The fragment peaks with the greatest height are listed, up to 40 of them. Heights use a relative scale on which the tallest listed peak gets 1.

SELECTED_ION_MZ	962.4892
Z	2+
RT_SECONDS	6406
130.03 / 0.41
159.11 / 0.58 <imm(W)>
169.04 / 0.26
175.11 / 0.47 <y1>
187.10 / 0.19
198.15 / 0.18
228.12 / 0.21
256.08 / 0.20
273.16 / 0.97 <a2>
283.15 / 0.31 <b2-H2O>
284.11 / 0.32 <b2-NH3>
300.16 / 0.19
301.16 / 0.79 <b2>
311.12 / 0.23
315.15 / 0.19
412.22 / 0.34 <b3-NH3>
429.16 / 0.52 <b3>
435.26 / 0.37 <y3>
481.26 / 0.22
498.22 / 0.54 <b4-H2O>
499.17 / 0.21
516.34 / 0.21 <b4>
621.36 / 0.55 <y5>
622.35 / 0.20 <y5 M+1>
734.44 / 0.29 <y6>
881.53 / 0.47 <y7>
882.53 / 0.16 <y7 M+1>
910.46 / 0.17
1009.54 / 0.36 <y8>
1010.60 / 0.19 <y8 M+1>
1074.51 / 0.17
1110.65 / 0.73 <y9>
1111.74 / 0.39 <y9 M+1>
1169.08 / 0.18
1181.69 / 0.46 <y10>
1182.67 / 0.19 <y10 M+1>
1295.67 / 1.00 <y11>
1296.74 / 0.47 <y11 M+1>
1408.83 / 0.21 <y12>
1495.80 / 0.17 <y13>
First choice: NWQSINATQFLGEFLR
Conf.: 99%
Mods: none; Molecular formula: C88H130N24O25; Calculated monoisotopic mass: 1922.9639 Da; Mass error: -0.0 ppm; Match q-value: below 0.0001; Organism: Mycolicibacterium smegmatis; Neutral mass: 1922.964 Da; Order taken from the database: N1-W2, G12-E13, F14-L15

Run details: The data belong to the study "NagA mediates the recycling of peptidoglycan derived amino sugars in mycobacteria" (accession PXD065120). Organism of origin: Mycolicibacterium smegmatis. enzyme=trypsin. What were the spectra measured on? Orbitrap Fusion. Low-resolution MS/MS; allow 0.5 m/z on fragment masses.